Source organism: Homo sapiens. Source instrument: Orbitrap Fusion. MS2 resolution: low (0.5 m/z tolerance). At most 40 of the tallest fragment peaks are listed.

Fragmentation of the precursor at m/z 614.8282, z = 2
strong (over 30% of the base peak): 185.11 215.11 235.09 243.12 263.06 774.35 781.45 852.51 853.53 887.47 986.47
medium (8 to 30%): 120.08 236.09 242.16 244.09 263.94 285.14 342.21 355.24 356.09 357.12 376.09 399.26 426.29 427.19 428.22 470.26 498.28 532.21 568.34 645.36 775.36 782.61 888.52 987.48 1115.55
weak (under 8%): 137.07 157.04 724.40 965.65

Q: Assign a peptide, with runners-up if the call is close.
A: IEVIEIMTDR[Label:13C(6)15N(4)], almost certain, 99%

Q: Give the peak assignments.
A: 185.11 y1, 215.11 a2, 243.12 b2, 342.21 b3, 427.19 a4, 532.21 y4, 645.36 y5, 774.35 y6, 775.36 y6+i, 887.47 y7, 888.52 y7+i, 986.47 y8, 987.48 y8+i, 1115.55 y9

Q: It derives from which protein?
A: Heterogeneous nuclear ribonucleoprotein A1 (HNRNPA1, P09651), residues 131 to 140; it is shared, with other genes numbering 2.

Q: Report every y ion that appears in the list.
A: y1, y4, y5, y6, y7, y8 and y9.

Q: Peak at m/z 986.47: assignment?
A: The ion observed at m/z 986.47 is y8. It represents the last 8 residues (VIEIMTDR), charge 1+.

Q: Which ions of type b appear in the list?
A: b2 and b3.